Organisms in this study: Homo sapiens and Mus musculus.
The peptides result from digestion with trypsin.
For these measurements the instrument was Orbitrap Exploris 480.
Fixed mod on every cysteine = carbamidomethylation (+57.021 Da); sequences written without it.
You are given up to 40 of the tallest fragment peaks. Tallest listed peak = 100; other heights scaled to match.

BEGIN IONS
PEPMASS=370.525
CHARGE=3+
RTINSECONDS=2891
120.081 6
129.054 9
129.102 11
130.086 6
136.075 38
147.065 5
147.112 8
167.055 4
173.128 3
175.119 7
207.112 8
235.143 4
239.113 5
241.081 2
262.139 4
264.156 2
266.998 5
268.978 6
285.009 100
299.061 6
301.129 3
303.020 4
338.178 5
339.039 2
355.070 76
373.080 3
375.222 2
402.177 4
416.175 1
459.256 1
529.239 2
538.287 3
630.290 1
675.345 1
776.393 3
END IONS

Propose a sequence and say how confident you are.
AYVTHYLDK
Assignment confidence: 99%

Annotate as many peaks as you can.
y1 +K = 147.112, y2 +D = 262.139, y3 +L = 375.222, y4 +Y = 538.287, y5 +H = 675.345, y5++ = 338.178, y6 +T = 776.393, y1-H2O = 129.102, y1-NH3 = 130.086, a2 = 207.112, int. THY = 402.177, int. HYLD = 529.239, Imm-Y = 136.075

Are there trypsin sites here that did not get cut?
Missed cleavages: none.

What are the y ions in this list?
y1, y2, y3, y4, y5 and y6.

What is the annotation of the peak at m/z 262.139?
The peak at m/z 262.139 comes from y2, that is, the last 2 residues (DK), charge 1+.

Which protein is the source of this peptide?
WASH complex subunit 4 (WASHC4, Q2M389, Homo sapiens), residues 727 to 735 (other genes whose proteins hold it: 1).